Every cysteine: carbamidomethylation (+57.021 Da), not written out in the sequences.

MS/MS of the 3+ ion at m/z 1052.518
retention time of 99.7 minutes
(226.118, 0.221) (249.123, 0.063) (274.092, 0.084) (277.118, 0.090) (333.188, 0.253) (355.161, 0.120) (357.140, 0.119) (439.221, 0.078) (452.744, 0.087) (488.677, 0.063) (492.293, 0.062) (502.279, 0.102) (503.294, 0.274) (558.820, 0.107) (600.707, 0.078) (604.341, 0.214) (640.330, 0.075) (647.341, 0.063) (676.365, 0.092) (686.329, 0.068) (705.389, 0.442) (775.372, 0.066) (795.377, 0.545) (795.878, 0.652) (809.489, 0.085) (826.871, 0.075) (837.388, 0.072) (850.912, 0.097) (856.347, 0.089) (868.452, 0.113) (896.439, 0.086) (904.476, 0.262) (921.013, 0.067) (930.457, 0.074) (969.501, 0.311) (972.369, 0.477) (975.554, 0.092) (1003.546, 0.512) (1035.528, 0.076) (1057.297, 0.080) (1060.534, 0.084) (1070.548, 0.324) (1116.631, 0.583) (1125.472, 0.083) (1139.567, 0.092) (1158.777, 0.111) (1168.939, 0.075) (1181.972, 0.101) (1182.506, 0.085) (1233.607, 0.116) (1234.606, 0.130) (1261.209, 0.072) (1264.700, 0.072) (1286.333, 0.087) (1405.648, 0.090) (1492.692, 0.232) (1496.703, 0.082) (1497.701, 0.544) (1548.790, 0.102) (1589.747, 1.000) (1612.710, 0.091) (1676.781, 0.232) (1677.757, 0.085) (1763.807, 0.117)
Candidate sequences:
1) KETAFVEVVLFESSPSGDYTTYTTGLTGR - 0.99
Formula: C141H215N33O49 | Backbone bonds with an ion: 17 of 28 | From protein: E3 ubiquitin-protein ligase ZNRF3 (ZNRF3, Q9ULT6) | Protein positions: 56-84 | Species: Homo sapiens | Measured neutral mass: 3154.532 Da | Residues whose order the peaks leave open: K1-V6, E7-V8, F11-E12, G17-D18, G25-L26, T27-R29
Identified fragments:
internal FE-CO 249.123
internal FE 277.118
y(3) 333.188
internal PSGD 357.140
b(8)²⁺ 452.744
b(9)²⁺ 502.279
y(5) 503.294
b(10)²⁺ 558.820
y(6) 604.341
b(6) 676.365
y(7) 705.389
y(15)²⁺ 795.377
y(15)²⁺ isotope 795.878
y(8) 868.452
b(8) 904.476
y(9) 969.501
a(9) 975.554
b(9) 1003.546
y(10) 1070.548
b(10) 1116.631
y(11) 1233.607
y(11) isotope 1234.606
y(13) 1405.648
y(14) 1492.692
b(14)-H2O 1548.790
y(15) 1589.747
y(16) 1676.781
y(17) 1763.807

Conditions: Taxonomy: Homo sapiens. Recorded for this sample: strain: A549; material: cells; treatment: TNF-alpha; extract: FLAG-TNF receptor complex pull-down, in-gel digestion; method: SILAC labelling; fraction: 4. MS2 fragmentation method: HCD.